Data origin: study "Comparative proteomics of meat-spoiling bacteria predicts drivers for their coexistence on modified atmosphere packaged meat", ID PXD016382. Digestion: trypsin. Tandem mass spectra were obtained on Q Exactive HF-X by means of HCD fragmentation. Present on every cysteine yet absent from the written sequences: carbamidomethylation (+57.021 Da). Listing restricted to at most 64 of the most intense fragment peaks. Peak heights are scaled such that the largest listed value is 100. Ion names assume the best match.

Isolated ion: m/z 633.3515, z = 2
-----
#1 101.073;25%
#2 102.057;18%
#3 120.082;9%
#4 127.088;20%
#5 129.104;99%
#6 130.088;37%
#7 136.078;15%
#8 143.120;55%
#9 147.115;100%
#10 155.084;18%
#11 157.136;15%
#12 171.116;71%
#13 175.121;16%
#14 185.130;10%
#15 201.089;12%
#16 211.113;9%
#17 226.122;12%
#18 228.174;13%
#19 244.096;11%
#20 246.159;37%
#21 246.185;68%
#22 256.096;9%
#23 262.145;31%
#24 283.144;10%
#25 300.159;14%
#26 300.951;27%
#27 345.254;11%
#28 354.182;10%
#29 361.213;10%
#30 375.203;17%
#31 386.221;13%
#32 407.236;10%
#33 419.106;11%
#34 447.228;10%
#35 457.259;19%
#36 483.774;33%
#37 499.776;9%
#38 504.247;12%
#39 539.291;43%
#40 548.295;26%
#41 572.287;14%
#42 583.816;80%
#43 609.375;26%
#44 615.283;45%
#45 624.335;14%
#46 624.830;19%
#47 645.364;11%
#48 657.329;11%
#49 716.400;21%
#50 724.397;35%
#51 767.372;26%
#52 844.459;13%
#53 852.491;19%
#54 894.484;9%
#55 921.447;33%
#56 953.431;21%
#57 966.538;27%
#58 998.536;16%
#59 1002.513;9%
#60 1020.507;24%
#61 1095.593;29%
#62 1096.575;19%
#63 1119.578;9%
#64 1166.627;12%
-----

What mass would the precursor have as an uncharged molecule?
The expression (m/z − 1.00728) × 2 evaluates to 1264.688 Da.

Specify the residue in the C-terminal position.
K, that is, lysine.

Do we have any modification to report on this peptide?
No modification to report.

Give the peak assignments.
y1 +K: 147.115
y2 +V: 246.185
y3 +V: 345.254
y5 +TY: 609.375
y6 +D: 724.397
y7 +K: 852.491
y8 +N: 966.538
y8++: 483.774
y9 +E: 1095.593
y9++: 548.295
y10 +A: 1166.627
y10++: 583.816
b2 +VA: 171.116
b3 +E: 300.159
b6 +NKD: 657.329
b8 +TY: 921.447
b9 +V: 1020.507
b10 +V: 1119.578
y1-H2O: 129.104
y1-NH3: 130.088
y2-H2O: 228.174
y9-H2O++: 539.291
b9-H2O: 1002.513
a2: 143.120
p-H2O++: 624.335
p-NH3++: 624.830
internal AE: 201.089
internal EN: 244.096
immonium E: 102.057
immonium Y: 136.078

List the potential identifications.
VAENKDTYVVK
Certainty: confident
Next best: none close

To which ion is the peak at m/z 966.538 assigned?
That's y8 at m/z 966.538, in other words the last 8 residues (NKDTYVVK), charge 1+.

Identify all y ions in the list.
y1, y2, y3, y5, y6, y7, y8, y9 and y10.

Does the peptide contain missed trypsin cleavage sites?
Total missed: 1 (after K5).